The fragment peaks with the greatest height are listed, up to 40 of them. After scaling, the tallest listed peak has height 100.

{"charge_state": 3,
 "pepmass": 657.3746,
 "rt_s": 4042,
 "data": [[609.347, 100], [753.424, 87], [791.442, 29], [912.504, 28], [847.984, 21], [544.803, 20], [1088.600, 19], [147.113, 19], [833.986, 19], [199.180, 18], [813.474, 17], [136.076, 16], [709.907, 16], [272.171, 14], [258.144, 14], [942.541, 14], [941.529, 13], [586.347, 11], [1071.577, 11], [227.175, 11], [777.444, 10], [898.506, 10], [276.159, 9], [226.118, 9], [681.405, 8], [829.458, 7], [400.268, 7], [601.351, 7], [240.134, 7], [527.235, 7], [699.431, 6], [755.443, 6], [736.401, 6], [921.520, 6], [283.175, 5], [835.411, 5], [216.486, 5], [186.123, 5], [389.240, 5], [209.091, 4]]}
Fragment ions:
m/z 136.08: Imm-Y
m/z 147.11: y1
m/z 258.14: y2-H2O
m/z 276.16: y2
m/z 389.24: y3
m/z 609.35: y10++
m/z 681.41: b12++
m/z 709.91: b13++
m/z 736.40: b7-NH3
m/z 753.42: b7
m/z 791.44: b14++
m/z 835.41: y7
m/z 847.98: b15++
m/z 898.51: y16-H2O++
m/z 912.50: b16++
Suggested sequence: RLSLPADIRLPEGYLEK [90%]
PTMs: none | Theoretical neutral mass: 1969.0997 Da | Precursor mass error: +1.2 ppm | Backbone bonds with an ion: 7 of 16 | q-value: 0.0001 | Protein match: Cyclin-dependent kinase 16 (Cdk16, Q04735) | Protein's organism: Mus musculus | Precursor neutral mass: 1969.102 Da
Probable co-eluting peptide: LLFQNLWKPR/2 at m/z 657.89, with b2 227.18, y2 272.17, y3 400.27, y4 586.35, y5 699.43, y6 813.47, y7 941.53, y8 1088.60

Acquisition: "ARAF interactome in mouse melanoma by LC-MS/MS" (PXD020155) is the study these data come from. Organism: Mus musculus. Recorded for this sample: strain: NRAS-mutated mouse melanoma cells; material: cultured melanoma cells; medium: HAM F-12 with 10% fetal bovine serum; extract: anti-ARAF immunoprecipitation, on-bead tryptic digest. Digestion was done with trypsin. Mass spectrometer: Q Exactive HF-X. Fragmentation method: HCD.